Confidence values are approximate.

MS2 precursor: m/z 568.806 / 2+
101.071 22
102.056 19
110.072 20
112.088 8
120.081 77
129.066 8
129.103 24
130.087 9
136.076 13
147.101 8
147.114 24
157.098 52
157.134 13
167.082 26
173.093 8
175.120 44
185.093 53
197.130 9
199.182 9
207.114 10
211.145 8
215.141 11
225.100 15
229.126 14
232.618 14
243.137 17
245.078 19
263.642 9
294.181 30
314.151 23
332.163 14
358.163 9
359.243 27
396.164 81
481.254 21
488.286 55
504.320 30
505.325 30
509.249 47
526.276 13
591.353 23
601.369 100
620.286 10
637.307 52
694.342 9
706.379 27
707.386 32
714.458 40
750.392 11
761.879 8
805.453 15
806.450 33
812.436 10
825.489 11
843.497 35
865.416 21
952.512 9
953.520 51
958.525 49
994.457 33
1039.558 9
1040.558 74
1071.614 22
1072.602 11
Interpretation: PSFVDSPLFK
Assignment confidence: near certain
Formula: C55H81N11O15
Bonds covered: 8 of 9
Protein match: Malate dehydrogenase, mitochondrial (MDH1, P17505)
Residues: 269-278
Taxon: Saccharomyces cerevisiae
Neutral mass: 1135.597 Da
Order taken from the database: P7-L8
Peak annotations: imm(F) (120.08); y1-H2O (129.10); y1-NH3 (130.09); y1 (147.11); a2 (157.10); b2-H2O (167.08); b2 (185.09); y2 (294.18); b3-H2O (314.15); b3 (332.16); y4 (504.32); y5 (591.35); y6 (706.38); y7 (805.45); y8 (952.51); y9 (1039.56)

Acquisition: The sample comes from Saccharomyces cerevisiae. Conditions of this sample: material: mitochondria; genotype: wild type; method: Orbitrap Exploris 480, DDA positive mode. Protein cleavage by trypsin. MS/MS fragmentation: HCD.